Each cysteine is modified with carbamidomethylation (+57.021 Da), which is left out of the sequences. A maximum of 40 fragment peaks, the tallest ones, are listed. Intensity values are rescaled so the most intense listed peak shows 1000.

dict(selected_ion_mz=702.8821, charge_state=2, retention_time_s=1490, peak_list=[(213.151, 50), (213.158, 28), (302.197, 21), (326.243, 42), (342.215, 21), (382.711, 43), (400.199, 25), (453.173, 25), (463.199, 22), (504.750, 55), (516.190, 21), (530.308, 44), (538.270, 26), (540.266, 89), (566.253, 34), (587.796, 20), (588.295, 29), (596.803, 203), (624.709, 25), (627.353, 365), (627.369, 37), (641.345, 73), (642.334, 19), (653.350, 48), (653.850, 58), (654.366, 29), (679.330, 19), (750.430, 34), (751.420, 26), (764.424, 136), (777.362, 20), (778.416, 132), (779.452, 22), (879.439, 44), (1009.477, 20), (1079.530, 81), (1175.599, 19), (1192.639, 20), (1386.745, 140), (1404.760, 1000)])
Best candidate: VLLAEDHPINQR
Confidence: 99%
Competing matches: nothing close
Theoretical neutral mass: 1403.7521 Da
Matched intensity: 81%
Bonds covered: 8 of 11
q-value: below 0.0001
Protein match: Sensory/regulatory protein RpfC (CCNA_02752, A0A0H3CD08)
Residues: 572-583
Order taken from the database: I9-R12
Ions assigned: y4 530.308 | y5 +P 627.353 | y6 +H 764.424 | y6^2+ 382.711 | y7 +D 879.439 | y8^2+ +E 504.750 | y9 +A 1079.530 | y9^2+ 540.266 | y10^2+ +L 596.803 | y11^2+ +L 653.350 | b2 +VL 213.158 | b3 +L 326.243 | b6 +AED 641.345 | b7 +H 778.416 | y3-17 400.199 | y10-17 1175.599 | y10-18^2+ 587.796 | y10-17^2+ 588.295 | precursor 1404.760 | internal AEDH 453.173 | y11^2+ 13C 653.850

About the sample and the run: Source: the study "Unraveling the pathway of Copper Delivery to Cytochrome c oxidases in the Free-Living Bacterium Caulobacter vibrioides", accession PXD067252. Sample from Caulobacter vibrioides NA1000. Recorded for this sample: strain: NA1000; material: whole cells. Digestion enzyme: trypsin. MS instrument: timsTOF Pro.